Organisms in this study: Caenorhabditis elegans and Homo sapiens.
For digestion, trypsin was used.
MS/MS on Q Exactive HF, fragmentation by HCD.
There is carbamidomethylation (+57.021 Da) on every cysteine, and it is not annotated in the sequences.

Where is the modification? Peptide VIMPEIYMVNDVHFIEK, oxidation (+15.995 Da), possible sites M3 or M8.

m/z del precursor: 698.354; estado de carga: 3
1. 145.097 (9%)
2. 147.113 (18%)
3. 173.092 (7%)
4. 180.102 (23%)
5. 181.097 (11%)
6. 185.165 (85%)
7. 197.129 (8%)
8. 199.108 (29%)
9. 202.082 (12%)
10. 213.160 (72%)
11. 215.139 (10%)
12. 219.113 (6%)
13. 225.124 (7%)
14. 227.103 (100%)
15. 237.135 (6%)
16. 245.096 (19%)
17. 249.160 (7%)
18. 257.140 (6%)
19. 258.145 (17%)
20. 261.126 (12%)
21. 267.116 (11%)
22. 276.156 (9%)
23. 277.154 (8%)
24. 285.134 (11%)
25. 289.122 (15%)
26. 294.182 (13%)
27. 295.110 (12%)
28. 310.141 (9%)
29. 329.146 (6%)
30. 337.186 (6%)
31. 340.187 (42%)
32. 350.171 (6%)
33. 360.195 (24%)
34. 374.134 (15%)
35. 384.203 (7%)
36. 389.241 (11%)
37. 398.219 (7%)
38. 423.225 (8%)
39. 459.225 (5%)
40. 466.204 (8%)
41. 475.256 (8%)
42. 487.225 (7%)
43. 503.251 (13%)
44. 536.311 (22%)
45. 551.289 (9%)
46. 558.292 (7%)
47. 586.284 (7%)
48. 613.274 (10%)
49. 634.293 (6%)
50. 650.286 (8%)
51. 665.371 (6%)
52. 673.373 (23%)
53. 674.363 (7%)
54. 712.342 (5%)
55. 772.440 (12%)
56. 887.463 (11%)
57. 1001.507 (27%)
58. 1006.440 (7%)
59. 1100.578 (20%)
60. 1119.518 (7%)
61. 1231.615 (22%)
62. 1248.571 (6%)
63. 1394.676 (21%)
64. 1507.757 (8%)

The evidence from b3 at 360.195, y10 at 1231.615 and y11 at 1394.676 fits M3 and not M8. The site is M3: VIM[+15.9949]PEIYMVNDVHFIEK.

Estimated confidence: secure, 99%
Interpreted peaks:
147.11 y1
185.17 a2
199.11 internal PE-28
213.16 b2
227.10 internal PE
237.14 internal VH
245.10 internal M[+15.9949]P
249.16 internal IY-28
257.14 internal HF-28
258.15 y2-18
261.13 internal IM[+15.9949]
267.12 internal YM-28
276.16 y2
277.15 internal IY
285.13 internal HF
295.11 internal YM
329.15 internal VND
337.19 y5^2
340.19 internal PEI
360.20 b3
384.20 internal VHF
389.24 y3
398.22 internal HFI
466.20 internal NDVH
487.23 internal IM[+15.9949]PE
503.25 internal PEIY
536.31 y4
558.29 a5
586.28 b5
634.29 internal PEIYM
673.37 y5
772.44 y6
887.46 y7
1001.51 y8
1100.58 y9
1231.62 y10
1394.68 y11
1507.76 y12